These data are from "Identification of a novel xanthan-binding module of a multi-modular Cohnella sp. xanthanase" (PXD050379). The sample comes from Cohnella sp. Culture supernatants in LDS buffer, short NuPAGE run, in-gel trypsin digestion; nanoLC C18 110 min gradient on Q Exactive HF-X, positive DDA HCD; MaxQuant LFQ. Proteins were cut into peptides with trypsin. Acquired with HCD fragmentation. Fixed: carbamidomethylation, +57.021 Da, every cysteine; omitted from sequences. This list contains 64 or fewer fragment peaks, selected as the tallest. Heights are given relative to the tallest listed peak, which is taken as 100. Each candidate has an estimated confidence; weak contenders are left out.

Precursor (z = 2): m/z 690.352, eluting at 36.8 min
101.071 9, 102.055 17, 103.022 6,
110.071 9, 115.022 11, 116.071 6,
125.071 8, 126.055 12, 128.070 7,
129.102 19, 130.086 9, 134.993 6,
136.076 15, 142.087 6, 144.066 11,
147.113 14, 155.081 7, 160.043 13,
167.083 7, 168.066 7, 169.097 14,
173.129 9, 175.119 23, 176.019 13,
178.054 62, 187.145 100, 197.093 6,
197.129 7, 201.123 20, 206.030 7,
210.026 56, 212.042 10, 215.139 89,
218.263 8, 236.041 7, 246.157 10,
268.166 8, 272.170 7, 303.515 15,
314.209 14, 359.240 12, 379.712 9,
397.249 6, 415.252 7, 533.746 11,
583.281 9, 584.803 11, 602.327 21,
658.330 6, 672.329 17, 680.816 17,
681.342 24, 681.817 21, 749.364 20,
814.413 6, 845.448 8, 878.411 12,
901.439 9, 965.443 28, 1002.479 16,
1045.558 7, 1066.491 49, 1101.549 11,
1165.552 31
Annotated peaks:
175.119 → y1 +R
246.157 → y2 +A
359.240 → y3 +I
602.327 → y6 +GAD
749.364 → y7 +M[+15.9949]
878.411 → y8 +E
965.443 → y9 +S
1066.491 → y10 +T
533.746 → y10²⁺
1165.552 → y11 +V
583.281 → y11²⁺
215.139 → b2 +TI
314.209 → b3 +V
415.252 → b4 +T
814.413 → y8-CH4SO
901.439 → y9-CH4SO
197.129 → b2-H2O
397.249 → b4-H2O
187.145 → a2
681.342 → parent-H2O²⁺
173.129 → int VT-CO
201.123 → int VT
102.055 → imm(E)
Peptide matches:
1) TIVTSEM[+15.9949]GADIAR 99%
Mods: oxidation on M7
Explained intensity: 51%
Backbone bonds with an ion: 9 of 12
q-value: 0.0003